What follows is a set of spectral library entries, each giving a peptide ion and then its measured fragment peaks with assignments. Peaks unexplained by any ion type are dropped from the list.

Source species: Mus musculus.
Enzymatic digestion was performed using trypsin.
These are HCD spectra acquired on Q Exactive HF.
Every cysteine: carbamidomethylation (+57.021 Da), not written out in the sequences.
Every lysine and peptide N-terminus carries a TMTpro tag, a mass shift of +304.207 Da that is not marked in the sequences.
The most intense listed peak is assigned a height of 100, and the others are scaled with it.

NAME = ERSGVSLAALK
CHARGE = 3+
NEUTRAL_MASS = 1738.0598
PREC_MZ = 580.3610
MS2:
(305.214,45) tag ion
(434.257,18) b1
(451.320,100) y1
(460.760,25) b6 2+
(517.302,33) b7 2+
(552.820,50) b8 2+
(564.404,36) y2
(588.339,45) b9 2+
(635.440,22) y3
(717.385,21) b4-NH3
(1076.639,19) a8
(1104.640,16) b8
(1147.678,31) a9
(1175.669,24) b9
END
Assignment confidence: almost certain

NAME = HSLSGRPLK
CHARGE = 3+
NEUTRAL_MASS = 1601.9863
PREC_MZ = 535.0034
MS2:
(265.156,24) b2 2+
(305.214,50) tag ion
(414.278,49) a1
(442.273,49) b1
(451.320,100) y1
(471.776,42) b6 2+
(529.305,42) b2
(564.404,28) y2
(661.457,93) y3
(1161.727,27) y8
END
Assignment confidence: almost certain